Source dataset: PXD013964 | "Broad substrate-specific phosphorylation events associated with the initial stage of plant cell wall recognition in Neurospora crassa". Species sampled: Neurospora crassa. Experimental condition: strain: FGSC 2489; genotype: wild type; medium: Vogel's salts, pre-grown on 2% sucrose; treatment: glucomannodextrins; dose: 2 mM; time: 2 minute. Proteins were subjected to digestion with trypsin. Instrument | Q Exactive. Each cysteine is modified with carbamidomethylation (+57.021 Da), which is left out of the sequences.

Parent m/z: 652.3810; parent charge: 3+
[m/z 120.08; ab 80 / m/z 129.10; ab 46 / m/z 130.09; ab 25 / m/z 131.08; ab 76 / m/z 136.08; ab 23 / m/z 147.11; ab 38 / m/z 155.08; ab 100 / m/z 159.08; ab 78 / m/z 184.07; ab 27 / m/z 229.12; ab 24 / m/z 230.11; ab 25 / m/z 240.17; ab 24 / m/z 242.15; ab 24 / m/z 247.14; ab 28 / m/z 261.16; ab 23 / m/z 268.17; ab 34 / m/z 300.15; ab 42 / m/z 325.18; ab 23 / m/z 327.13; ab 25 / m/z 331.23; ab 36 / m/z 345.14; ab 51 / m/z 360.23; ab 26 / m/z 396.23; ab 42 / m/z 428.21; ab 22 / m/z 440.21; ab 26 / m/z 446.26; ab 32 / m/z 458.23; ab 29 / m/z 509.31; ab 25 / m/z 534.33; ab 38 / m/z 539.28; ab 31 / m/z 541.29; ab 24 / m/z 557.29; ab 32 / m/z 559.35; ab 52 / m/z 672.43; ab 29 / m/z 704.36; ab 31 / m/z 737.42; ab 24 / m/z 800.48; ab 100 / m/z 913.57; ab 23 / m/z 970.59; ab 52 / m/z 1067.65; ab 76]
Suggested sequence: SAADIVFLAPGLGAIIDALK
P(correct): 99%
Chemical formula: C91H151N21O26
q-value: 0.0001
Species: Neurospora crassa
Measured neutral mass: 1954.121 Da
Order taken from the database: S1-A2, L8-A9, G13-A14, A18-L19
Assignments:
120.08 Imm-F
129.10 y1-18
130.09 y1-17
131.08 a2
147.11 y1
155.08 internal-PG
159.08 b2
229.12 internal-DI
230.11 b3
242.15 internal-LGA
247.14 internal-VF
261.16 internal-FL
268.17 internal-PGL
300.15 internal-ADI
325.18 internal-PGLG
327.13 b4-18
331.23 y3
345.14 b4
360.23 internal-IVF
396.23 internal-PGLGA
440.21 b5-18
446.26 y4
458.23 b5
509.31 internal-PGLGAI
534.33 y11^2
539.28 b6-18
557.29 b6
559.35 y5
672.43 y6
704.36 b7
800.48 y8
913.57 y9
970.59 y10
1067.65 y11